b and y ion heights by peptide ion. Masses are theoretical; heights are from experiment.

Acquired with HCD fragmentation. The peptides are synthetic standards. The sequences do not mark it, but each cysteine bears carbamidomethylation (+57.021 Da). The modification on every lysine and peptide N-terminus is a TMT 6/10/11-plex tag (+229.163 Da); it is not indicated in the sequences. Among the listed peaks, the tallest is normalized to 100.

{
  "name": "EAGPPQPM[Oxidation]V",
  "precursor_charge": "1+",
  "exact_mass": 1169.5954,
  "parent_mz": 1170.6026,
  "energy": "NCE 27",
  "peaks": [[809.435, 100, "b6"], [684.339, 43, "y6"], [584.324, 16, "b4"], [741.360, 15, "y7"], [362.174, 14, "y3"], [487.271, 12, "b3"], [430.250, 11, "b2"], [812.397, 9, "y8"], [1053.524, 8, "b8"], [359.213, 4, "b1"], [587.286, 2, "y5"], [681.377, 2, "b5"], [906.488, 2, "b7"]]
}

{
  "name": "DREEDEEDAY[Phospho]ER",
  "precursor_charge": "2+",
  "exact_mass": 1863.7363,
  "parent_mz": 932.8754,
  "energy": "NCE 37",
  "peaks": [[618.228, 100, "y4"], [175.119, 84, "y1"], [874.410, 62, "b5"], [1247.522, 32, "b8"], [624.265, 31, "b8^2"], [760.780, 31, "y11^2"], [345.197, 29, "b1"], [991.340, 21, "y7"], [733.255, 15, "y5"], [759.383, 14, "b4"], [501.298, 13, "b2"], [659.783, 12, "b9^2"], [304.162, 11, "y2"], [630.341, 8, "b3"], [845.820, 8, "b11^2"], [1132.496, 8, "b7"], [547.191, 7, "y3"], [781.298, 7, "b10^2"], [862.298, 6, "y6"], [1003.453, 6, "b6"], [1106.367, 6, "y8"], [502.230, 3, "b6^2"], [566.751, 3, "b7^2"], [1318.560, 3, "b9"], [1364.453, 3, "y10"], [1690.632, 3, "b11"], [1235.410, 2, "y9"], [1520.554, 2, "y11"]]
}

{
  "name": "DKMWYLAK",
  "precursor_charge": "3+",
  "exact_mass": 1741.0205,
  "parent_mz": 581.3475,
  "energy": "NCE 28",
  "peaks": [[591.823, 100, "b5^2"], [510.291, 75, "b4^2"], [648.365, 55, "b6^2"], [560.397, 49, "y3"], [447.313, 48, "y2"], [699.423, 32, "y7^2"], [417.251, 31, "b3^2"], [723.460, 31, "y4"], [345.197, 22, "b1"], [683.883, 21, "b7^2"], [376.276, 17, "y1"], [351.731, 11, "b2^2"], [909.540, 10, "y5"], [1040.580, 5, "y6"]]
}

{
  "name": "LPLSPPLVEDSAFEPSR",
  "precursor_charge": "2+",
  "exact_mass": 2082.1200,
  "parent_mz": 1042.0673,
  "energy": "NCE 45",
  "peaks": [[343.254, 100, "b1"], [359.204, 81, "y3"], [793.384, 81, "y7"], [175.119, 37, "y1"], [440.307, 22, "b2"], [640.423, 22, "b4"], [553.391, 18, "b3"], [908.411, 16, "y8"], [1346.659, 13, "y12"], [1136.522, 11, "y10"], [706.352, 9, "y6"], [1037.453, 9, "y9"], [1443.711, 9, "y13"], [635.315, 7, "y5"], [1249.606, 7, "y11"], [1740.880, 7, "y16"], [488.246, 6, "y4"], [262.151, 4, "y2"], [947.613, 4, "b7"], [1530.743, 3, "y14"], [1643.828, 1, "y15"]]
}

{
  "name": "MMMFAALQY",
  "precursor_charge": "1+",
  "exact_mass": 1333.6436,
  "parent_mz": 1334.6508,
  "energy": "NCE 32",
  "peaks": [[912.434, 100, "b6"], [841.397, 89, "b5"], [770.360, 65, "b4"], [623.292, 53, "b3"], [1025.518, 38, "b7"], [492.251, 34, "b2"], [361.211, 21, "b1"], [1153.577, 16, "b8"], [310.140, 2, "y2"]]
}

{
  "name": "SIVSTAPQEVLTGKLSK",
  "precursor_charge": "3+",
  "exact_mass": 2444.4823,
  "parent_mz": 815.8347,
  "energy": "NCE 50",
  "peaks": [[317.202, 100, "b1"], [430.286, 79, "b2"], [529.355, 48, "b3"], [616.387, 41, "b4"], [717.434, 29, "b5"], [788.472, 23, "b6"], [463.308, 17, "y2"], [376.276, 15, "y1"], [576.392, 11, "y3"], [990.671, 4, "y5"], [1091.719, 3, "y6"], [546.363, 2, "y6^2"], [1013.583, 2, "b8"], [1204.803, 2, "y7"], [1142.625, 1, "b9"]]
}

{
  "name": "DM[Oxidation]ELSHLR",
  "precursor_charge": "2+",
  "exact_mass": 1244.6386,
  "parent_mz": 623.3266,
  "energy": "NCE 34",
  "peaks": [[175.119, 100, "y1"], [345.197, 41, "b1"], [625.378, 36, "y5"], [479.729, 19, "b6^2"], [621.275, 16, "b3"], [958.450, 15, "b6"], [754.421, 13, "y6"], [901.456, 13, "y7"], [1071.534, 12, "b7"], [288.203, 11, "y2"], [512.294, 11, "y4"], [536.271, 11, "b7^2"], [821.391, 9, "b5"], [425.262, 8, "y3"], [734.359, 4, "b4"]]
}

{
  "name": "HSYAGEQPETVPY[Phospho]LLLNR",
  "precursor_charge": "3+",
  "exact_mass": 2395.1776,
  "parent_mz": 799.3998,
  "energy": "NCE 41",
  "peaks": [[968.497, 100, "y7"], [874.426, 59, "b6"], [367.229, 57, "b1"], [454.261, 56, "b2"], [484.752, 56, "y7^2"], [617.324, 48, "b3"], [688.362, 48, "b4"], [175.119, 47, "y1"], [1002.484, 45, "b7"], [745.383, 40, "b5"], [628.414, 23, "y5"], [402.246, 22, "y3"], [373.195, 21, "b5^2"], [289.162, 20, "y2"], [437.716, 18, "b6^2"], [309.166, 17, "b3^2"], [344.684, 17, "b4^2"], [515.330, 17, "y4"], [1067.565, 14, "y8"], [871.444, 13, "y6"], [501.746, 11, "b7^2"], [1168.613, 10, "y9"], [1394.708, 8, "y11"], [227.634, 3, "b2^2"]]
}

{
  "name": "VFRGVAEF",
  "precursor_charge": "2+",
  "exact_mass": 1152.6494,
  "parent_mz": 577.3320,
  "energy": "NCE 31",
  "peaks": [[494.793, 100, "b7^2"], [825.425, 26, "y7"], [166.086, 25, "y1"], [430.271, 16, "b6^2"], [329.239, 10, "b1"], [988.578, 9, "b7"], [859.535, 7, "b6"], [345.218, 6, "b4^2"], [394.753, 6, "b5^2"], [295.129, 5, "y2"], [632.408, 5, "b3"], [788.498, 5, "b5"], [476.307, 4, "b2"], [678.357, 4, "y6"], [366.166, 3, "y3"]]
}

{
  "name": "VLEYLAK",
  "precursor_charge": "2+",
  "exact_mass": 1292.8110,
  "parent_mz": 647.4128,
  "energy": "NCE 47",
  "peaks": [[329.239, 100, "b1"], [571.365, 93, "b3"], [376.276, 50, "y1"], [447.313, 46, "y2"], [442.323, 45, "b2"], [734.429, 32, "b4"], [560.397, 21, "y3"], [723.460, 16, "y4"], [847.513, 11, "b5"], [852.503, 6, "y5"], [965.587, 5, "y6"], [918.550, 3, "b6"]]
}

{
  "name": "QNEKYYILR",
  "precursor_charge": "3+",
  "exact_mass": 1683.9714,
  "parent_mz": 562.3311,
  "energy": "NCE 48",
  "peaks": [[175.119, 100, "y1"], [479.790, 56, "b4^2"], [561.321, 27, "b5^2"], [358.229, 25, "b1"], [601.314, 24, "b3"], [472.272, 22, "b2"], [288.203, 14, "y2"], [642.853, 9, "b6^2"], [727.414, 9, "y5"], [401.287, 7, "y3"], [564.350, 7, "y4"], [542.839, 3, "y6^2"], [607.361, 2, "y7^2"], [664.382, 2, "y8^2"]]
}

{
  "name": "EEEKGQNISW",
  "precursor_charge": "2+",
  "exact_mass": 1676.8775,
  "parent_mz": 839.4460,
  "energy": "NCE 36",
  "peaks": [[637.343, 100, "b7^2"], [693.885, 26, "b8^2"], [580.322, 23, "b6^2"], [737.401, 18, "b9^2"], [617.298, 9, "b3"], [359.213, 8, "b1"], [488.255, 7, "b2"], [1273.679, 7, "b7"], [1319.679, 5, "y9"], [205.097, 4, "y1"], [292.129, 4, "y2"], [516.292, 4, "b5^2"], [974.556, 4, "b4"], [1061.594, 4, "y7"], [1159.636, 4, "b6"], [1031.577, 3, "b5"], [1190.637, 3, "y8"]]
}

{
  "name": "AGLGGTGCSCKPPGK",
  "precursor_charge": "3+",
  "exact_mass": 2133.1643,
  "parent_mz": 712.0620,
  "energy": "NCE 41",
  "peaks": [[627.403, 100, "y4"], [530.350, 52, "y3"], [358.229, 22, "b2"], [301.207, 17, "b1"], [433.297, 15, "y2"], [376.276, 13, "y1"], [754.392, 13, "b11^2"], [471.313, 12, "b3"], [528.334, 10, "b4"], [585.356, 8, "b5"], [686.403, 7, "b6"], [1150.518, 7, "b10"], [265.679, 6, "y3^2"], [743.425, 6, "b7"], [832.437, 6, "y12^2"], [903.456, 6, "b8"], [492.834, 4, "y5^2"], [917.489, 4, "y14^2"], [314.205, 3, "y4^2"], [572.849, 3, "y6^2"], [724.891, 3, "y9^2"], [803.926, 3, "y11^2"], [888.979, 3, "y13^2"], [616.365, 2, "y7^2"], [696.381, 2, "y8^2"], [775.415, 2, "y10^2"], [984.661, 2, "y5"], [1507.776, 2, "b11"], [802.918, 1, "b12^2"], [879.955, 1, "b14^2"], [1231.723, 1, "y7"]]
}

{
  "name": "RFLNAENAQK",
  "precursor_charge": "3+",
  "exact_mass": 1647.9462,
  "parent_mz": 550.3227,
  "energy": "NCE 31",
  "peaks": [[537.798, 100, "b7^2"], [480.777, 87, "b6^2"], [504.334, 81, "y2"], [376.276, 74, "y1"], [689.414, 74, "y4"], [575.371, 61, "y3"], [573.317, 35, "b8^2"], [637.346, 23, "b9^2"], [960.546, 23, "b6"], [380.737, 19, "b4^2"], [818.457, 16, "y5"], [416.256, 13, "b5^2"], [889.494, 13, "y6"], [760.467, 10, "b4"], [1074.589, 10, "b7"], [831.504, 6, "b5"], [1145.626, 6, "b8"]]
}